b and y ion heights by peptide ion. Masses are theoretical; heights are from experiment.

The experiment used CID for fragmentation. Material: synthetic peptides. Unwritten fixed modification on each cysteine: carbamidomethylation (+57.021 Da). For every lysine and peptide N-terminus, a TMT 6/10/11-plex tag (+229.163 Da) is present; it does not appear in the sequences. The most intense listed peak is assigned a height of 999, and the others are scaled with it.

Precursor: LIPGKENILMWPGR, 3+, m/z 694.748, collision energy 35
329.1932 ... 78 y3 | 343.2543 ... 221 b1 | 456.3383 ... 234 b2 | 484.3389 ... 39 b5²⁺ |
515.2725 ... 65 y4 | 548.8602 ... 78 b6²⁺ | 558.2869 ... 13 y9²⁺ | 605.8817 ... 143 b7²⁺ |
610.4125 ... 39 b4 | 646.3130 ... 91 y5 | 662.4236 ... 272 b8²⁺ | 718.9657 ... 169 b9²⁺ |
736.9159 ... 26 y10²⁺ | 759.3970 ... 91 y6 | 765.4266 ... 39 y11²⁺ | 784.4860 ... 389 b10²⁺ |
813.9530 ... 999 y12²⁺ | 870.4951 ... 272 y13²⁺ | 872.4811 ... 26 y7 | 877.5256 ... 156 b11²⁺ |
954.5627 ... 104 b13²⁺ | 986.5240 ... 52 y8 | 1115.5667 ... 26 y9 | 1472.8245 ... 26 y10

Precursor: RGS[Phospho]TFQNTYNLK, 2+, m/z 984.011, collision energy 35
376.2757 ... 839 y1 | 386.2713 ... 190 b1 | 443.2928 ... 80 b2 | 489.3598 ... 519 y2 |
491.2820 ... 110 y6²⁺ | 493.7365 ... 30 b6²⁺ | 555.3113 ... 20 y7²⁺ | 601.2819 ... 50 b8²⁺ |
603.4027 ... 519 y3 | 610.2911 ... 50 b3 | 628.8455 ... 110 y8²⁺ | 679.3693 ... 20 y9²⁺ |
682.8135 ... 80 b9²⁺ | 711.3388 ... 70 b4 | 739.8350 ... 50 b10²⁺ | 762.8685 ... 20 y10²⁺ |
766.4661 ... 599 y4 | 791.3792 ... 20 y11²⁺ | 796.3770 ... 999 b11²⁺ | 858.4072 ... 380 b5 |
867.5137 ... 529 y5 | 986.4658 ... 20 b6 | 1100.5088 ... 280 b7 | 1109.6152 ... 460 y7 |
1201.5564 ... 90 b8 | 1256.6836 ... 709 y8 | 1357.7313 ... 939 y9 | 1364.6198 ... 140 b9 |
1478.6627 ... 260 b10 | 1524.7297 ... 30 y10 | 1581.7511 ... 210 y11 | 1591.7467 ... 290 b11

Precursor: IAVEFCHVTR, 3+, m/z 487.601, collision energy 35
175.1190 ... 60 y1 | 276.1666 ... 250 y2 | 336.6660 ... 260 y5²⁺ | 343.2543 ... 110 b1 |
375.2350 ... 470 y3 | 410.2001 ... 749 y6²⁺ | 414.2914 ... 170 b2 | 512.2939 ... 859 y4 |
513.3598 ... 559 b3 | 524.2557 ... 20 y8²⁺ | 543.7838 ... 370 b7²⁺ | 559.7742 ... 50 y9²⁺ |
593.3181 ... 190 b8²⁺ | 642.4024 ... 999 b4 | 643.8419 ... 380 b9²⁺ | 672.3246 ... 390 y5 |
789.4708 ... 300 b5 | 819.3930 ... 140 y6 | 948.4356 ... 30 y7 | 949.5015 ... 190 b6

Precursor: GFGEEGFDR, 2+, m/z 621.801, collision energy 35
175.1190 ... 50 y1 | 247.6215 ... 20 y4²⁺ | 287.1917 ... 80 b1 | 290.1459 ... 20 y2 |
376.6641 ... 70 y6²⁺ | 434.2601 ... 140 b2 | 437.2143 ... 10 y3 | 491.2816 ... 140 b3 |
494.2358 ... 579 y4 | 749.3668 ... 639 b5 | 752.3210 ... 40 y6 | 806.3882 ... 230 b6 |
809.3424 ... 130 y7 | 953.4566 ... 190 b7 | 956.4108 ... 80 y8 | 1068.4835 ... 999 b8

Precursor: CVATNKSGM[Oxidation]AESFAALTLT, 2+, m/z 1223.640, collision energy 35
390.2009 ... 14 b1 | 489.2693 ... 68 b2 | 560.3064 ... 27 b3 | 661.3541 ... 27 b4 |
712.3755 ... 27 b9²⁺ | 747.8941 ... 41 b10²⁺ | 775.3970 ... 27 b5 | 812.4154 ... 123 b11²⁺ |
823.4560 ... 27 y8 | 855.9314 ... 96 b12²⁺ | 893.4664 ... 14 y15²⁺ | 929.4656 ... 219 b13²⁺ |
952.4986 ... 14 y9 | 964.9841 ... 493 b14²⁺ | 979.5087 ... 14 y17²⁺ | 1000.5027 ... 985 b15²⁺ |
1057.0448 ... 999 b16²⁺ | 1107.5686 ... 671 b17²⁺ | 1132.6549 ... 219 b6 | 1164.1106 ... 205 b18²⁺ |
1170.5710 ... 55 y11 | 1423.7438 ... 27 b9 | 1623.8235 ... 41 b11 | 1710.8555 ... 14 b12

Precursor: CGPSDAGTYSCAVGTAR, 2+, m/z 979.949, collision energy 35
390.2009 ... 110 b1 | 404.2252 ... 30 y4 | 447.2223 ... 80 b2 | 503.2936 ... 10 y5 |
574.3307 ... 20 y6 | 631.3071 ... 50 b4 | 734.3614 ... 30 y7 | 746.3340 ... 929 b5 |
785.3517 ... 90 y16²⁺ | 817.3712 ... 60 b6 | 821.3934 ... 70 y8 | 874.3926 ... 40 b7 |
984.4567 ... 10 y9 | 1085.5044 ... 40 y10 | 1138.5037 ... 50 b9 | 1142.5259 ... 110 y11 |
1213.5630 ... 999 y12 | 1225.5356 ... 30 b10 | 1328.5900 ... 40 y13 | 1385.5663 ... 20 b11 |
1415.6219 ... 20 y14 | 1456.6034 ... 50 b12 | 1512.6747 ... 110 y15 | 1555.6719 ... 60 b13 |
1569.6962 ... 150 y16 | 1612.6934 ... 20 b14 | 1713.7410 ... 20 b15 | 1784.7781 ... 40 b16

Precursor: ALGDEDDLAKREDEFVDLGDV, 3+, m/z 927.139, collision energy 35
414.2914 ... 48 b2 | 471.3128 ... 48 b3 | 586.3398 ... 523 b4 | 715.3824 ... 95 b5 |
743.9113 ... 95 b10²⁺ | 821.9619 ... 48 b11²⁺ | 825.9305 ... 95 y12²⁺ | 830.4093 ... 999 b6 |
861.4490 ... 95 y13²⁺ | 886.4832 ... 95 b12²⁺ | 893.4251 ... 95 y8 | 943.9966 ... 761 b13²⁺ |
945.4363 ... 714 b7 | 975.5045 ... 523 y15²⁺ | 1008.4520 ... 143 y9 | 1033.0179 ... 95 y16²⁺ |
1082.0521 ... 95 b15²⁺ | 1097.5393 ... 190 y17²⁺ | 1131.5863 ... 190 b16²⁺ | 1183.5635 ... 95 y19²⁺ |
1189.0999 ... 143 b17²⁺ | 1240.1055 ... 95 y20²⁺

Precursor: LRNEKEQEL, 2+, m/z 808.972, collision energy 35
343.2543 ... 12 b1 | 499.3554 ... 49 b2 | 518.2457 ... 12 y4 | 550.3530 ... 73 b5²⁺ |
559.7982 ... 61 y7²⁺ | 613.3983 ... 61 b3 | 614.8743 ... 451 b6²⁺ | 637.8488 ... 73 y8²⁺ |
678.9036 ... 207 b7²⁺ | 742.4409 ... 158 b4 | 743.4249 ... 999 b8²⁺ | 875.5035 ... 134 y5 |
1004.5461 ... 24 y6 | 1118.5891 ... 61 y7